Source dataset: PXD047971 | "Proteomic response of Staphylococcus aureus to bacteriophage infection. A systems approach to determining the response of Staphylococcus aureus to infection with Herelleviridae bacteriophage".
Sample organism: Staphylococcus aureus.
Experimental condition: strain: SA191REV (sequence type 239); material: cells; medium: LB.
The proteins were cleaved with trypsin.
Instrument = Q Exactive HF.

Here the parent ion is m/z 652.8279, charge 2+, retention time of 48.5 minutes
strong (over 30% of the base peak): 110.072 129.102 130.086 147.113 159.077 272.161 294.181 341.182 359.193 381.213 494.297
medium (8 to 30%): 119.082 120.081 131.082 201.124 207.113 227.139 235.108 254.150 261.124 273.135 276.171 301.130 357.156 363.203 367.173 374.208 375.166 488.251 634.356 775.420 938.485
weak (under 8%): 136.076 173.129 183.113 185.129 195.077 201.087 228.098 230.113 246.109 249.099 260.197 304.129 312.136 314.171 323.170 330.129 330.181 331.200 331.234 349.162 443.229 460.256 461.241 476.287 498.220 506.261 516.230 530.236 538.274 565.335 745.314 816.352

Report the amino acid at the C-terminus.
Lysine [K].

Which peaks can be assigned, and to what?
m/z 147.11: y1+ +K
m/z 260.20: y2+ +I
m/z 331.23: y3+ +A
m/z 775.42: y7+
m/z 938.49: y8+ +Y
m/z 538.27: y9++ +H
m/z 230.11: b2+ +TQ
m/z 367.17: b3+ +H
m/z 530.24: b4+ +Y
m/z 129.10: y1-H2O+
m/z 130.09: y1-NH3+
m/z 349.16: b3-H2O+
m/z 314.17: int EAI
m/z 330.13: int EEA
m/z 110.07: H immonium
m/z 136.08: Y immonium

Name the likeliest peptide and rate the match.
* TQHYSVEEAIK (99%)

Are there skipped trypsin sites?
Missed sites: 0.

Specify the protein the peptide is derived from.
Large ribosomal subunit protein uL1 (rplA, P66091), residues 18 to 28.